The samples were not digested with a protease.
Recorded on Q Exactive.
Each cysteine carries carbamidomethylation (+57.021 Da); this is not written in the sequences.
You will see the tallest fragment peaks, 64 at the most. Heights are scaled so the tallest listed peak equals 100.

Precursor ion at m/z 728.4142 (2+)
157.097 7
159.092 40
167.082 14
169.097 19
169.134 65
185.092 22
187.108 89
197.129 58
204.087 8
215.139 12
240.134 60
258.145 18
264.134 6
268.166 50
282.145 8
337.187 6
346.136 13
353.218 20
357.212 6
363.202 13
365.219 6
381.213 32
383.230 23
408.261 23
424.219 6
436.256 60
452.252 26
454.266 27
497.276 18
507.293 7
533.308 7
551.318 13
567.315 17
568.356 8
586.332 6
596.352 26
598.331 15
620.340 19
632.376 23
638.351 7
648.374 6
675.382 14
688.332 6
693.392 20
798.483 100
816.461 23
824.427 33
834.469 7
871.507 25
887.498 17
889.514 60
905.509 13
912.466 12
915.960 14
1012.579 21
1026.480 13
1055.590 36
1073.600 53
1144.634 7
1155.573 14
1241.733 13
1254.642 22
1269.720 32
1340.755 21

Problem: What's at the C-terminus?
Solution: Proline, written P.

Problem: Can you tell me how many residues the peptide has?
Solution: Peptide length = 15 residues.

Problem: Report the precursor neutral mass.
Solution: Evaluating 2 × (m/z − 1.00728) gives 1454.814 Da.

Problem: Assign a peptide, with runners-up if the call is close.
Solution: EKPVPAAPVPSPVAP 99%

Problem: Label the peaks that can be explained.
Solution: 157.097 -> internal PS-28, 167.082 -> internal PS-18, 169.097 -> y2-18, 169.134 -> internal PV-28, 185.092 -> internal PS, 187.108 -> y2, 197.129 -> internal PV, 240.134 -> b2-18, 258.145 -> b2, 264.134 -> internal PSP-18, 268.166 -> y3-18, 282.145 -> internal PSP, 337.187 -> b3-18, 365.219 -> y4-18, 381.213 -> internal PVPS, 383.230 -> y4, 436.256 -> b4-18, 452.252 -> y5-18, 454.266 -> b4, 533.308 -> b5-18, 551.318 -> b5, 567.315 -> y6, 648.374 -> y7-18, 675.382 -> b7-18, 693.392 -> b7, 816.461 -> y9-18, 834.469 -> y9, 871.507 -> b9-18, 887.498 -> y10-18, 889.514 -> b9, 905.509 -> y10, 1055.590 -> b11-18, 1073.600 -> b11, 1241.733 -> a13, 1269.720 -> b13, 1340.755 -> b14

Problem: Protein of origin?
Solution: Jupiter microtubule associated homolog 1 (Jpt1, P97825, Mus musculus), residues 121 to 135.